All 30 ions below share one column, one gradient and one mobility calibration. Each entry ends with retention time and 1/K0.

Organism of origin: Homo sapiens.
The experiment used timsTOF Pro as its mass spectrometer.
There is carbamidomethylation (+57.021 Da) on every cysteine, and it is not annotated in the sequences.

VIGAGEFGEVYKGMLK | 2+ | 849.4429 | 72.6 min | 1.161
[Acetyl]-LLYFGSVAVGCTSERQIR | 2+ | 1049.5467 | 80.6 min | 1.223
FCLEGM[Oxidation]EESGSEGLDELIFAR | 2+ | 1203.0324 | 89.2 min | 1.262
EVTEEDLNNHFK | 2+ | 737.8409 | 34.9 min | 1.020
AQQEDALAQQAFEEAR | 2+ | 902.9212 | 53.7 min | 1.100
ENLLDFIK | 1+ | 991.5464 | 78.2 min | 1.191
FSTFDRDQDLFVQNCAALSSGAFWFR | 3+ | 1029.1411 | 95.3 min | 1.037
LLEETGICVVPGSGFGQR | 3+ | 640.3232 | 70.6 min | 0.950
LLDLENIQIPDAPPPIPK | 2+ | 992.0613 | 92.2 min | 1.166
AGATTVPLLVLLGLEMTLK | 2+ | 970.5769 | 114.4 min | 1.190
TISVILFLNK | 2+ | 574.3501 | 80.9 min | 0.892
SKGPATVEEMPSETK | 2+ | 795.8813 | 28.0 min | 1.011
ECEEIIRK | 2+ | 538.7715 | 18.4 min | 0.867
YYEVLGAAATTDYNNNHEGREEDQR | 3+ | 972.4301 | 42.8 min | 1.137
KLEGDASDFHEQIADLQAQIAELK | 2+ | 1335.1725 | 81.8 min | 1.349
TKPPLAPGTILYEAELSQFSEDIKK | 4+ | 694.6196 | 81.3 min | 0.953
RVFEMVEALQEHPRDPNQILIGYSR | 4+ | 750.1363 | 70.0 min | 0.956
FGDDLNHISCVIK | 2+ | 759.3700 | 55.7 min | 1.069
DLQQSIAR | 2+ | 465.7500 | 30.1 min | 0.823
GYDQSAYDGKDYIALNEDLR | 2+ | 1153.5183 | 59.0 min | 1.249
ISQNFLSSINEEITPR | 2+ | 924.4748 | 76.1 min | 1.142
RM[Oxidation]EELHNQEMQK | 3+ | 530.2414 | 11.5 min | 0.827
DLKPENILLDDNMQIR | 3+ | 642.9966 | 73.4 min | 0.850
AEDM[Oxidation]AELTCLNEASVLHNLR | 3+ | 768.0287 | 67.2 min | 1.017
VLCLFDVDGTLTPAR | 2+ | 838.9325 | 82.6 min | 1.084
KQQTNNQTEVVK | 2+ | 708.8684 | 1.0 min | 0.995
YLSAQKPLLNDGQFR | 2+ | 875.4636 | 47.7 min | 1.122
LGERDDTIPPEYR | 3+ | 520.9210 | 37.8 min | 0.807
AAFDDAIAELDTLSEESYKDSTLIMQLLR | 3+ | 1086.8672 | 114.3 min | 1.110
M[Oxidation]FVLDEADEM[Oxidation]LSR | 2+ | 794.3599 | 59.6 min | 1.031